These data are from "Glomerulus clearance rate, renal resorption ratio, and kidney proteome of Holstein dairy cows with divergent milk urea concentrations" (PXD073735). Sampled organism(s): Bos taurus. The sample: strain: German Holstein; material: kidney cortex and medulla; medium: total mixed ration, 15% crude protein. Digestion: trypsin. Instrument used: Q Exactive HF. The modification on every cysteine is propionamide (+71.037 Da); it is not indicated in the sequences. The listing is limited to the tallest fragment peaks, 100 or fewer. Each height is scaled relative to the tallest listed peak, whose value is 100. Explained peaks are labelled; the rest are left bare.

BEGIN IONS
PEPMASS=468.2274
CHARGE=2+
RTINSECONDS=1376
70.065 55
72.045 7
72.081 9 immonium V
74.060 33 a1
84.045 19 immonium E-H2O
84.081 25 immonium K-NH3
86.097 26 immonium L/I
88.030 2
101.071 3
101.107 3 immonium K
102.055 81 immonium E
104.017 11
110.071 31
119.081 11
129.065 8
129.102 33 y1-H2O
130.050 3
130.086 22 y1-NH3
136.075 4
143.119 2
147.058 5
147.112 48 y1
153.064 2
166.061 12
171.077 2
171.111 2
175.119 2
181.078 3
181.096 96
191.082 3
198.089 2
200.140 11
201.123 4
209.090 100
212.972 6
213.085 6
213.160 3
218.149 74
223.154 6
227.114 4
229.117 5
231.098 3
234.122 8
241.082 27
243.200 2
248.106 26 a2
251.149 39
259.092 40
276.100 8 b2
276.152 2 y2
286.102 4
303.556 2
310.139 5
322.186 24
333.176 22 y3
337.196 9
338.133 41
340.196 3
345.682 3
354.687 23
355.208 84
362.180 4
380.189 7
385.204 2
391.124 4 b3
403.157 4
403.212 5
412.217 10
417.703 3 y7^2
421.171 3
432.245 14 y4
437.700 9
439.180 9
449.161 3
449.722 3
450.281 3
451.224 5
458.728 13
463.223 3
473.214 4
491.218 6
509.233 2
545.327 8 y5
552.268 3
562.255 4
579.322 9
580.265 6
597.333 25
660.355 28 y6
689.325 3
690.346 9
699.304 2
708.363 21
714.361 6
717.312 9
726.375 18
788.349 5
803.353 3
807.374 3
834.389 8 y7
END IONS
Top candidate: TCDLVGEK [firm, 99%]
Calculated mass: 934.4430 Da | Precursor error: -2.9 ppm | Bond coverage: 7 of 7 | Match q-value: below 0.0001 | Species: Bos taurus | Observed mass: 934.440 Da